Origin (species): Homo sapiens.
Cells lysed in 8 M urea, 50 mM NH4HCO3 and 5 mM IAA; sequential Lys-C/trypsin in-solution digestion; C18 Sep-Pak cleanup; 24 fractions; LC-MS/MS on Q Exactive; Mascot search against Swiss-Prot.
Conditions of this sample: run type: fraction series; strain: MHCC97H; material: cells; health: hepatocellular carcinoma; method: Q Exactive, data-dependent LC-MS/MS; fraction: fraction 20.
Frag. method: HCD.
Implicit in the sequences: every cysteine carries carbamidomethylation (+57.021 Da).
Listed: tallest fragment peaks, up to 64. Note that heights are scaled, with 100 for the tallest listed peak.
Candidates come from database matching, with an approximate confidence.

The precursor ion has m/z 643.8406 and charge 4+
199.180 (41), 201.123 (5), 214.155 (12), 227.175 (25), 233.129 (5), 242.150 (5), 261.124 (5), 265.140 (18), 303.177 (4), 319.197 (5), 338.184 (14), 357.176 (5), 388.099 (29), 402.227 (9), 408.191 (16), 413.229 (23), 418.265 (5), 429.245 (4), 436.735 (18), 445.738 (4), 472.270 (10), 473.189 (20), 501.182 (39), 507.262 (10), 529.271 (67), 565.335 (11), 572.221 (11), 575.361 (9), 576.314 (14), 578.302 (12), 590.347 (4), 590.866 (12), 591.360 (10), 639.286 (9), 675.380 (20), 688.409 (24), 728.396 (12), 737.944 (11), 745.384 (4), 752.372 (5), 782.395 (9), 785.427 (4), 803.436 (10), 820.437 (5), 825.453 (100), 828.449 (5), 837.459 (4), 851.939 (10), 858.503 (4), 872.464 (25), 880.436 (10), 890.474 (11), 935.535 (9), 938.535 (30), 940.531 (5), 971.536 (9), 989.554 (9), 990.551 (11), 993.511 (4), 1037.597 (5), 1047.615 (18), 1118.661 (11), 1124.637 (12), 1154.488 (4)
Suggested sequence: ILLENVLKPLHFTYNSCPEGAR with an M+1 precursor
Confidence in the match: 0.60
Close rivals: none
Fragment matches: 529.271 y5 | 199.180 a2 | 227.175 b2 | 265.140 y5++ | 565.335 b5-H2O | 782.395 y20+++ | 357.176 int. LEN | 303.177 y3 | 1154.488 y10